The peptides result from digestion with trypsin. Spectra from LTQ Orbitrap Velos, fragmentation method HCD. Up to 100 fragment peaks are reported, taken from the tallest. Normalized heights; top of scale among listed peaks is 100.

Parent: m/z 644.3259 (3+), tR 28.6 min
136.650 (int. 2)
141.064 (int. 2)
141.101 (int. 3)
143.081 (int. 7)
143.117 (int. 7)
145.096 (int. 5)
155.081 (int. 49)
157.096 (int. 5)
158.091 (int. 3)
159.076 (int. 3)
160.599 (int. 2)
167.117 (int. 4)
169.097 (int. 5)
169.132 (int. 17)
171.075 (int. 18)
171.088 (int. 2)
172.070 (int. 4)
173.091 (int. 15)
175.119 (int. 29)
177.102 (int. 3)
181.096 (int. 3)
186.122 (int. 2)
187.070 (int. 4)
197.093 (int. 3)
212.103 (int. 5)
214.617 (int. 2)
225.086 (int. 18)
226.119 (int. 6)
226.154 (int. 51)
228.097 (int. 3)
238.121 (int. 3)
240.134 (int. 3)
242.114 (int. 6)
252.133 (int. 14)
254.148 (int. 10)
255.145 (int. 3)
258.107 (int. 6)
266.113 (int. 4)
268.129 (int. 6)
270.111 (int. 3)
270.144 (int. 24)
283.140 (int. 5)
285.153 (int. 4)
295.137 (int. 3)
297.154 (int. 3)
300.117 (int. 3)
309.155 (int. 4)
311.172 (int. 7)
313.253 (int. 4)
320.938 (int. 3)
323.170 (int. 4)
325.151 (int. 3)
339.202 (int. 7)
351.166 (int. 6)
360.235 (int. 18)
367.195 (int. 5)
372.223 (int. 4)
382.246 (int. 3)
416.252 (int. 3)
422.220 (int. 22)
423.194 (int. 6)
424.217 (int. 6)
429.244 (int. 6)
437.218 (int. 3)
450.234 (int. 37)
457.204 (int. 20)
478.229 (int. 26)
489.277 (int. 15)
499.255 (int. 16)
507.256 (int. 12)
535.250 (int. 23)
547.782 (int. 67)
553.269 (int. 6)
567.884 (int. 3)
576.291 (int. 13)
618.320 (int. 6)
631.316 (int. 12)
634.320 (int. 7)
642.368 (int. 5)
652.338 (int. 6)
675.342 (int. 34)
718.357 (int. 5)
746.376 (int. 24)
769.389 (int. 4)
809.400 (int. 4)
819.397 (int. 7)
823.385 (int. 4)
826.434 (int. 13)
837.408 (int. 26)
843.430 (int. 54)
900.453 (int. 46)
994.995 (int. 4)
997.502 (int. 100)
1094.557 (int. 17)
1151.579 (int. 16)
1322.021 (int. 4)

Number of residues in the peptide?
The peptide is 20 residues long.

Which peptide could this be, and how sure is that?
EPGPTGIQGPPGPAGEEGKR, probability 99%

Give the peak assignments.
175.119 y1 | 360.235 y3 | 489.277 y4 | 618.320 y5 | 675.342 y6 | 746.376 y7 | 843.430 y8 | 422.220 y8++ | 900.453 y9 | 997.502 y10 | 499.255 y10++ | 1094.557 y11 | 547.782 y11++ | 1151.579 y12 | 576.291 y12++ | 837.408 b9 | 158.091 y1-NH3 | 631.316 y13-H2O++ | 266.113 b3-H2O | 634.320 b7-H2O | 819.397 b9-H2O | 141.064 internal-TG-H2O | 141.101 internal-PA-CO | 155.081 internal-PG | 159.076 internal-TG | 169.097 internal-PA | 186.122 internal-GK | 187.070 internal-GE | 226.119 internal-GPA | 252.133 internal-PGP | 258.107 internal-AGE | 283.140 internal-QGP | 309.155 internal-GPPG | 323.170 internal-PGPA